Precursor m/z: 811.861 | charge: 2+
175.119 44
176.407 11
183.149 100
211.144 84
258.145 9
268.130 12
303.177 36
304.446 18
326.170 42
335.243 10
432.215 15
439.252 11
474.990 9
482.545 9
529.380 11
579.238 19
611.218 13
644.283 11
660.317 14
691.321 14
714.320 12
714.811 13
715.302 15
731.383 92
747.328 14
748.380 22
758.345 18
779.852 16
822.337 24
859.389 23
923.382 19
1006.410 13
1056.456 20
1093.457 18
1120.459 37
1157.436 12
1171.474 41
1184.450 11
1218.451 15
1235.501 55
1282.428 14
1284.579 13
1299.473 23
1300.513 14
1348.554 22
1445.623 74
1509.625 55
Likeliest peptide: IPIDNM[Oxidation]TNEM[Oxidation]EQR, probability 0.99
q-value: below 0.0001; Taxon: Homo sapiens; Order taken from the database: N5-M6, N8-M10
Fragment matches: 175.119 -> y_1 | 183.149 -> a_2 | 211.144 -> b_2 | 303.177 -> y_2 | 326.170 -> int(PID) | 432.215 -> y_3 | 439.252 -> b_4 | 779.852 -> p-CH4SO++ | 822.337 -> y_6 | 859.389 -> y_7-CH4SO | 923.382 -> y_7 | 1120.459 -> y_9-CH4SO | 1184.450 -> y_9 | 1299.473 -> y_10 | 1445.623 -> y_12-CH4SO | 1509.625 -> y_12

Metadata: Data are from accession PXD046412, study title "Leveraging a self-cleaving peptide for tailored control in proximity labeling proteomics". Origin (species): Homo sapiens. Conditions of this sample: material: cells; extract: streptavidin pull-down of biotinylated proteins. The digestion used trypsin. Instrument of acquisition: Q Exactive HF. Fragments with a clear isotope pattern were recalculated as singly charged ions.